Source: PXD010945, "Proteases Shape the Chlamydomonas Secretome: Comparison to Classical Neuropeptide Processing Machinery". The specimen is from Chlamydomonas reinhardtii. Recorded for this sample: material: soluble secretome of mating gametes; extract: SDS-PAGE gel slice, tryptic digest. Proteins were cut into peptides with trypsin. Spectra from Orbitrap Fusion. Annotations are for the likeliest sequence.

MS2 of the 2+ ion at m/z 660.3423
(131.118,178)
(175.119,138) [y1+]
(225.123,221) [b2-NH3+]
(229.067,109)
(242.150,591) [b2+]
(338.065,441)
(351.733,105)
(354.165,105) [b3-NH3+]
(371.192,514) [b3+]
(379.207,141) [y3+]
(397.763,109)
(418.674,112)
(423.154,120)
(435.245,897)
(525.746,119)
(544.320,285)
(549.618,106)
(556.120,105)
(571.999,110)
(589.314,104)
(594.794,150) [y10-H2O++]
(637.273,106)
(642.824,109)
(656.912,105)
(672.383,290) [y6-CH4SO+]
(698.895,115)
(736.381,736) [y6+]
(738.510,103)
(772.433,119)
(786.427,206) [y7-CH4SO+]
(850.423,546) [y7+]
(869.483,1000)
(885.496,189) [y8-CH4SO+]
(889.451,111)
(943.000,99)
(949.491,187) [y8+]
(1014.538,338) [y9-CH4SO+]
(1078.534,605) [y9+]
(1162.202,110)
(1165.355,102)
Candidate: LQEVNPM[Oxidation]LGFR
How sure: very high
Mods: oxidation on M7
Elemental formula: C58H94N16O17S
Monoisotopic mass: 1318.6704 Da
Precursor error: -0.2 ppm
Intensity explained: 50%
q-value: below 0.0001
Source protein: pyruvate, phosphate dikinase (CHLRE_17g734548v5, A0A2K3CR97)
Residues: 740-750
Taxon: Chlamydomonas reinhardtii
Order not shown by the fragments: L1-Q2, P6-L8, G9-F10